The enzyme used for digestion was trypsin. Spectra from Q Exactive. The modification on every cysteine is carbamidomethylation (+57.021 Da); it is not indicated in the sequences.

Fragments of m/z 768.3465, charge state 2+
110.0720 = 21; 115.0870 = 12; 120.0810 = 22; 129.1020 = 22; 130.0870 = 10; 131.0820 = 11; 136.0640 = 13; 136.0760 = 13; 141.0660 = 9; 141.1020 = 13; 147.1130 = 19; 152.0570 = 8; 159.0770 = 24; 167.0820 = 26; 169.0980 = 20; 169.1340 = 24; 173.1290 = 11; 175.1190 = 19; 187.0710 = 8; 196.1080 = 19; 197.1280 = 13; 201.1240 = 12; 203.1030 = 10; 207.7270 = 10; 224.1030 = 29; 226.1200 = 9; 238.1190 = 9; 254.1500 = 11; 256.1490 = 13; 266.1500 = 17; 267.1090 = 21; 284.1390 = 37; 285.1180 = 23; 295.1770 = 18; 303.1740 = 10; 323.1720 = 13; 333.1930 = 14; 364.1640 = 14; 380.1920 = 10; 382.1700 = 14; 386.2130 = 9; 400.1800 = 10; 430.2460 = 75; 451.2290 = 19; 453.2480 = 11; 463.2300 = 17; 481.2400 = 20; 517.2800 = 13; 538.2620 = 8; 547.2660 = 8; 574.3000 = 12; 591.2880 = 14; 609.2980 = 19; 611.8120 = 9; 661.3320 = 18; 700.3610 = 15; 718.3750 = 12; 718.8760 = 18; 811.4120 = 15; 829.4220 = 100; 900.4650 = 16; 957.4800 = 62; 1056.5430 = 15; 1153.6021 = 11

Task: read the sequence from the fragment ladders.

The uncharged mass of the precursor at m/z 768.3465 (2+) is 1534.678 Da.

Stepping through the y ions from the C-terminus, beginning from water plus a proton (19.018):
y1 147.1130: +128.0952 = K
y2 333.1930: +186.0800 = W
y3 430.2460: +97.0530 = P
y4 517.2800: +87.0340 = S
y5 574.3000: +57.0200 = G
y6 661.3320: +87.0320 = S
y8 829.4220: +168.0900 = a gap consistent with A + P
y9 900.4650: +71.0430 = A
y10 957.4800: +57.0150 = G
y11 1056.5430: +99.0630 = V
y12 1153.6021: +97.0591 = P
MH+ - last y ion: 382.08 = a gap of unknown composition

The steps fix <382.08>PVGA<168.0900>SGSPWK, where a mass stands for residues that they leave open.

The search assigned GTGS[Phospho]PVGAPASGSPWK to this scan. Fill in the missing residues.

382.08 = GTGS[Phospho] (calculated 382.089)
168.0900 = PA (calculated 168.090)
Calculated mass 1534.682 Da; observed 1534.678 Da.

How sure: confident, 99%
Peak assignments:
m/z 147.11: y1
m/z 333.19: y2
m/z 430.25: y3
m/z 517.28: y4
m/z 574.30: y5
m/z 661.33: y6
m/z 829.42: y8
m/z 900.47: y9
m/z 957.48: y10
m/z 1056.54: y11
m/z 1153.60: y12
m/z 159.08: b2
m/z 129.10: y1-H2O
m/z 130.09: y1-NH3
m/z 811.41: y8-H2O
m/z 611.81: y13-H3PO4++
m/z 141.07: b2-H2O
m/z 285.12: b4-H3PO4
m/z 382.17: b5-H3PO4
m/z 481.24: b6-H3PO4
m/z 538.26: b7-H3PO4
m/z 609.30: b8-H3PO4
m/z 131.08: a2
m/z 141.10: internal-AP-CO
m/z 169.10: internal-AP
m/z 169.13: internal-PV-CO
m/z 197.13: internal-PV
m/z 226.12: internal-GAP
m/z 254.15: internal-PVG
m/z 284.14: internal-PW